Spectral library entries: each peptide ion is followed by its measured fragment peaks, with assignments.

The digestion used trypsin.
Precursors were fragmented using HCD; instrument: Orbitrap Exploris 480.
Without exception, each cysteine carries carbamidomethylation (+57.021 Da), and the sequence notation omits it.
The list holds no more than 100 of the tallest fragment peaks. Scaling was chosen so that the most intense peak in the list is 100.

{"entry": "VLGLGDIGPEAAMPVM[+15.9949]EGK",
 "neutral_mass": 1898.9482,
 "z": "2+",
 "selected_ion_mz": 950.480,
 "mz_array": [120.081, 129.102, 130.086, 136.076, 143.118, 145.097, 147.113, 155.082, 169.097, 171.113, 175.119, 183.149, 185.165, 201.124, 204.134, 211.144, 213.160, 227.102, 228.135, 228.973, 229.118, 261.159, 270.145, 270.181, 286.139, 298.139, 300.156, 315.167, 327.204, 333.178, 341.221, 343.161, 355.270, 397.209, 411.225, 424.218, 426.198, 428.252, 438.235, 456.243, 480.212, 509.311, 510.293, 527.318, 537.302, 555.316, 557.235, 572.285, 583.270, 584.291, 588.272, 612.334, 640.401, 658.326, 676.333, 687.351, 687.853, 688.855, 695.850, 696.345, 696.855, 714.312, 743.376, 807.377, 814.410, 827.400, 864.429, 878.412, 887.436, 898.435, 906.441, 933.474, 941.490, 999.485, 1015.480, 1070.517, 1072.512, 1111.540, 1125.569, 1131.534, 1145.547, 1167.576, 1168.568, 1171.587, 1172.570, 1175.538, 1189.571, 1212.617, 1232.564, 1281.641, 1284.660, 1325.693, 1345.647, 1374.698, 1390.674, 1392.671, 1453.702, 1454.723, 1517.686, 1518.721],
 "intensity_array": [14, 23, 7, 29, 27, 6, 14, 7, 8, 41, 16, 20, 38, 11, 13, 14, 29, 12, 8, 23, 8, 7, 6, 54, 14, 6, 8, 8, 6, 9, 6, 29, 16, 10, 9, 9, 7, 9, 11, 15, 16, 7, 12, 9, 11, 23, 8, 8, 7, 7, 6, 46, 10, 7, 100, 7, 9, 13, 13, 15, 20, 9, 7, 24, 10, 11, 6, 17, 42, 6, 8, 9, 6, 10, 8, 6, 9, 21, 7, 8, 6, 21, 44, 24, 12, 36, 6, 20, 67, 7, 9, 6, 11, 10, 12, 17, 7, 10, 12, 12],
 "annotation": ["", "y1-H2O", "y1-NH3", "", "", "", "y1", "", "", "", "", "", "a2", "", "y2", "", "b2", "", "internal-GLG", "", "", "", "", "b3", "internal-LGD", "internal-PEA", "", "y3-H2O", "", "y3", "internal-LGLG", "internal-GLGD", "", "internal-IGPE", "", "", "", "", "", "", "y4", "", "", "a6", "b6-H2O", "b6", "", "", "", "", "y11(2+)", "y6-CH4SO", "", "y6-H2O", "y6", "", "", "", "", "", "", "", "y7-CH4SO", "y7", "y8-CH4SO", "", "", "y8", "", "", "", "", "", "", "", "", "", "y11-CH4SO", "", "", "", "", "y12-CH4SO", "", "", "y11", "", "", "y12", "", "", "", "y13", "", "", "", "y15-CH4SO", "", "y15", ""]}
Confidence: high

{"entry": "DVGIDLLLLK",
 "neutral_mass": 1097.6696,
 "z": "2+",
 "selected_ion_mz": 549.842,
 "mz_array": [127.086, 129.102, 130.086, 136.076, 142.087, 143.118, 147.113, 169.098, 171.113, 187.108, 199.182, 201.124, 203.243, 215.103, 227.176, 228.955, 228.980, 229.004, 229.119, 260.198, 272.125, 273.510, 286.140, 342.203, 354.205, 371.230, 373.283, 381.208, 399.223, 455.288, 466.313, 467.292, 484.316, 486.366, 512.308, 597.399, 599.449, 620.388, 625.392, 714.478, 827.565, 884.582],
 "intensity_array": [5, 3, 2, 2, 6, 8, 7, 3, 2, 100, 2, 2, 1, 19, 3, 1, 8, 2, 5, 7, 11, 1, 7, 10, 1, 3, 5, 1, 11, 4, 1, 2, 4, 3, 14, 4, 4, 1, 7, 12, 2, 30],
 "annotation": ["", "y1-H2O", "y1-NH3", "", "", "internal-GI-CO", "y1", "", "internal-GI", "a2", "internal-LL-CO", "internal-ID-CO", "", "b2", "internal-LL", "", "", "", "internal-ID", "y2", "b3", "", "internal-GID", "internal-IDL", "", "", "y3", "", "internal-GIDL", "internal-IDLL", "", "", "", "y4", "", "", "y5", "", "", "y6", "y7", "y8"]}
Confidence: high

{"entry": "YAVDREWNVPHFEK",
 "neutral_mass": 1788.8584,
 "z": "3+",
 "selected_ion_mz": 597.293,
 "mz_array": [120.081, 129.102, 130.065, 130.086, 136.076, 142.123, 143.118, 147.044, 147.113, 159.092, 161.128, 169.134, 173.129, 187.144, 197.128, 199.180, 201.123, 207.112, 215.139, 225.123, 227.175, 228.980, 232.165, 235.112, 243.134, 258.145, 265.119, 276.156, 293.112, 329.171, 343.121, 344.182, 354.191, 363.205, 382.186, 423.224, 446.720, 456.205, 511.229, 517.740, 553.279, 560.284, 567.279, 589.303, 602.796, 605.944, 639.318, 640.811, 657.336, 659.381, 671.319, 672.306, 701.299, 705.332, 707.374, 728.852, 734.353, 740.857, 741.353, 747.387, 756.400, 769.377, 769.879, 774.871, 775.384, 778.387, 800.370, 805.396, 806.881, 807.381, 813.905, 832.398, 864.398, 866.907, 871.427, 875.426, 875.915, 898.919, 899.425, 901.510, 905.420, 907.429, 907.915, 920.424, 932.454, 942.479, 964.458, 970.473, 1020.475, 1034.473, 1084.469, 1105.542, 1133.541, 1149.511, 1177.597, 1204.593, 1213.511, 1277.616, 1278.597, 1341.602],
 "intensity_array": [4, 18, 5, 5, 100, 4, 8, 3, 9, 5, 3, 2, 4, 88, 6, 9, 4, 31, 42, 3, 2, 3, 2, 17, 17, 3, 3, 3, 2, 5, 2, 5, 2, 3, 3, 13, 2, 2, 5, 5, 3, 7, 6, 3, 4, 3, 5, 2, 33, 3, 6, 2, 2, 4, 3, 5, 3, 3, 3, 4, 3, 3, 3, 2, 3, 24, 6, 4, 4, 5, 22, 4, 5, 3, 9, 2, 10, 4, 11, 3, 3, 2, 13, 4, 3, 5, 3, 10, 2, 16, 3, 5, 7, 4, 3, 2, 4, 4, 3, 3],
 "annotation": ["immonium F", "y1-H2O", "", "y1-NH3", "immonium Y", "", "", "", "y1", "immonium W", "", "internal-VP-CO", "", "", "internal-VP", "", "", "a2", "", "", "", "", "", "", "", "y2-H2O", "", "y2", "", "y5(2+)", "", "", "", "", "internal-PHF", "y3", "", "", "internal-PHFE", "b8(2+)", "", "y4", "b9(2+)", "", "", "", "", "", "y5", "", "", "", "", "", "", "y11(2+)", "b6", "", "", "", "y6", "y12-H2O(2+)", "y12-NH3(2+)", "", "", "y12(2+)", "", "y13-NH3(2+)", "", "", "y13(2+)", "", "", "", "", "", "", "", "", "", "", "", "", "b7", "", "", "", "", "", "b8", "", "a9", "b9", "", "", "", "", "", "", ""]}
Confidence: high

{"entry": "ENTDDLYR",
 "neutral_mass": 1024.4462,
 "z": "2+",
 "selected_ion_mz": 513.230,
 "mz_array": [120.081, 129.066, 129.102, 130.086, 136.076, 139.051, 143.118, 147.113, 155.082, 157.061, 158.093, 166.050, 171.077, 175.119, 181.061, 189.088, 198.059, 198.087, 199.072, 200.055, 201.123, 206.093, 208.072, 209.055, 209.093, 216.098, 217.078, 217.099, 226.082, 226.119, 227.067, 228.988, 244.093, 244.123, 244.166, 246.182, 262.118, 264.098, 266.112, 281.125, 299.137, 309.119, 310.105, 321.156, 327.131, 332.110, 335.098, 338.182, 338.235, 352.161, 353.149, 368.178, 374.204, 378.141, 379.126, 387.716, 391.163, 393.250, 417.195, 424.148, 425.133, 439.743, 440.195, 451.266, 461.255, 504.261, 504.755, 505.244, 521.310, 522.150, 531.260, 539.173, 540.162, 548.288, 549.267, 566.181, 566.293, 576.283, 589.228, 616.275, 633.298, 636.338, 650.379, 663.308, 664.301, 681.320, 681.467, 707.297, 738.343, 744.376, 764.442, 780.369, 782.367, 786.414, 792.352, 878.469, 879.406, 889.447, 896.412, 907.383],
 "intensity_array": [98, 7, 36, 17, 18, 5, 3, 30, 6, 8, 7, 4, 10, 75, 29, 8, 14, 5, 25, 6, 5, 4, 5, 14, 4, 12, 4, 8, 46, 5, 8, 10, 18, 4, 5, 6, 5, 12, 5, 10, 5, 14, 7, 18, 9, 12, 11, 85, 4, 5, 8, 4, 4, 5, 10, 4, 6, 4, 12, 4, 6, 7, 5, 78, 4, 5, 4, 5, 6, 9, 3, 6, 9, 5, 6, 4, 100, 5, 5, 4, 4, 14, 6, 8, 3, 75, 4, 12, 4, 8, 20, 7, 82, 7, 8, 9, 10, 10, 15, 4],
 "annotation": ["", "", "", "", "immonium Y", "", "", "", "", "", "y1-NH3", "", "", "y1", "", "", "", "", "", "", "", "", "", "", "", "a2", "", "", "b2-H2O", "", "b2-NH3", "", "b2", "", "", "", "", "", "", "", "", "", "", "y2-NH3", "b3-H2O", "internal-TDD", "", "y2", "", "", "", "", "", "", "", "", "", "", "", "", "", "", "y7-NH3(2+)", "y3", "", "", "", "", "", "", "", "", "", "y4-H2O", "y4-NH3", "", "y4", "", "", "", "", "", "", "y5-H2O", "", "y5", "", "", "", "", "", "", "y6", "", "", "", "", "", "y7", ""]}
Confidence: high